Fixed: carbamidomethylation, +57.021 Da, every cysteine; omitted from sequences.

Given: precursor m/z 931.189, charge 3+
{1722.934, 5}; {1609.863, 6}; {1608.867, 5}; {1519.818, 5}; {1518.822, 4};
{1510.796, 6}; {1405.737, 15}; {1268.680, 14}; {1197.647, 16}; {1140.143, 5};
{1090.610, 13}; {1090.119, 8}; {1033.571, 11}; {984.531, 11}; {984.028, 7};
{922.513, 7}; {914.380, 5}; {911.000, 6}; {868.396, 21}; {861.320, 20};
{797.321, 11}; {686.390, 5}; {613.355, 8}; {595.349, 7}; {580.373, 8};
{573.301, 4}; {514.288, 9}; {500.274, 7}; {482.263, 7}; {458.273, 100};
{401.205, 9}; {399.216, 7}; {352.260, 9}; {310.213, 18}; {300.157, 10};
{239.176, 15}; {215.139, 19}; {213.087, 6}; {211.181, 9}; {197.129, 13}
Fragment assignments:
458.27	y4
573.30	y5
686.39	y6
922.51	y8
1197.65	y10
1268.68	y11
1405.74	y12
1518.82	y13
984.03	y17^2+
1033.57	y18^2+
215.14	b2
514.29	b5
613.36	b6
197.13	b2-18
310.21	b3-18
595.35	b6-18
213.09	internal DP
300.16	internal LAD
401.21	internal TLAD
984.53	y17^2+ isotope
1519.82	y13 isotope
Likeliest peptide: ITLADVIVFSTLLHAFQHVLDPSVR
Estimated probability: 99%
Chemical formula: C130H207N33O35
Calculated mass: 2790.5432 Da
Bonds covered: 13 of 24
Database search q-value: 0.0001
Residues the ladder does not order: I1-T2, L3-D5, F9-L12, F16-Q17, H18-V19, P22-R25

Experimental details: Sampled organism(s): Bombyx mori. Recorded for this sample: material: whole animal; time: egg, freshly laid (white); stage: egg. Digestion of the proteins employed trypsin. Mass spectrometer: Orbitrap Exploris 480. Fragmentation method: HCD.